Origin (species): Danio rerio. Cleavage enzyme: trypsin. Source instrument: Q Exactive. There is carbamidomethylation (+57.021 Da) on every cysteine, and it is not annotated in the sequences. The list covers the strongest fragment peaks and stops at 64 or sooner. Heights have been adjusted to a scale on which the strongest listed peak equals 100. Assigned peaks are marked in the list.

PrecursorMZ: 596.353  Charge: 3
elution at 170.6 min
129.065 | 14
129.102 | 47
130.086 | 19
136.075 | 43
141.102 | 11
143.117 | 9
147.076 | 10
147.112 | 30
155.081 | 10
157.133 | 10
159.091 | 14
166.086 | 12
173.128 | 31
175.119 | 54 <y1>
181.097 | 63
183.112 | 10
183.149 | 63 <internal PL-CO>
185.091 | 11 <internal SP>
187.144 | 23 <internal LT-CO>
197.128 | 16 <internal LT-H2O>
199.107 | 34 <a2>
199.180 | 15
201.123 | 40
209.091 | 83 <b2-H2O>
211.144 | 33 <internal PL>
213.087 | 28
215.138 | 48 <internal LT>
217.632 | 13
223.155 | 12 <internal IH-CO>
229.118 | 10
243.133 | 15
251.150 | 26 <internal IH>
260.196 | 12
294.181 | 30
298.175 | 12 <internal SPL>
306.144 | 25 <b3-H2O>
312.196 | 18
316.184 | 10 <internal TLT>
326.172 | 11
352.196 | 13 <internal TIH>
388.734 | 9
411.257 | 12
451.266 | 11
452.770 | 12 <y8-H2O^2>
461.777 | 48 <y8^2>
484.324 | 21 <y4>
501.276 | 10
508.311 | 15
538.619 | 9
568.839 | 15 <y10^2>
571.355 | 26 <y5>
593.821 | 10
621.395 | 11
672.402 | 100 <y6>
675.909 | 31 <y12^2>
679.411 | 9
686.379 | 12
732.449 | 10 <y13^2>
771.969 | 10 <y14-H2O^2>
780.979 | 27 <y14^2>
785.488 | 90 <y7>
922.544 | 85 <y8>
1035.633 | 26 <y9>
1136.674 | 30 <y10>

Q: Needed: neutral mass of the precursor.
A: Taking the proton mass 1.00728 off the m/z and then multiplying by 3 gives 1786.037 Da.

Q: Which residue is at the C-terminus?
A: R, arginine.

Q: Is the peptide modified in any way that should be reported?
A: No, none.

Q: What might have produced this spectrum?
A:
1. EPPLTLTIHLTSPLVR | 99%

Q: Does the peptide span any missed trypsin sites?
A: Missed cleavages: none.

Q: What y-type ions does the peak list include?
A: y1, y4, y5, y6, y7, y8, y9, y10, y12, y13 and y14.

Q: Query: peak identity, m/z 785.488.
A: Ion: y7. m/z: 785.488. Corresponds to the last 7 residues (LTSPLVR), charge 1+.